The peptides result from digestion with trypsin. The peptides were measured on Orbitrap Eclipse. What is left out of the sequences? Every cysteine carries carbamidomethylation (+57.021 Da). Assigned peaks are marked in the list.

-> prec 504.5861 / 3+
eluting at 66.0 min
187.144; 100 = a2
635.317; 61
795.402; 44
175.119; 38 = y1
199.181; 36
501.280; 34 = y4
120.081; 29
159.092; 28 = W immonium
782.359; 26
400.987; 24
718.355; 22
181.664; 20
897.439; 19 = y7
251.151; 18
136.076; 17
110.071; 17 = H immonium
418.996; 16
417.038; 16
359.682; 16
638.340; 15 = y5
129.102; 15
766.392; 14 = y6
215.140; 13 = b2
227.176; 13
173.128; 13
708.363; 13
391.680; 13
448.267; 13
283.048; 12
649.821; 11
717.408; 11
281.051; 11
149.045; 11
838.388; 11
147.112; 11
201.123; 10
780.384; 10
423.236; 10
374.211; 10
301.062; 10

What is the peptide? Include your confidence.
TIDVWMQHPTQR 99%

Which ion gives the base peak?
The ion a2 accounts for m/z 187.144: the first 2 residues (TI), charge 1+, minus CO.

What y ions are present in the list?
y1, y4, y5, y6 and y7.

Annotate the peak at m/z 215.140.
The ion observed at m/z 215.140 is b2. It represents the first 2 residues (TI), charge 1+.

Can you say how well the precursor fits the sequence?
m/z (calc) = 504.5856; error = +0.9 ppm.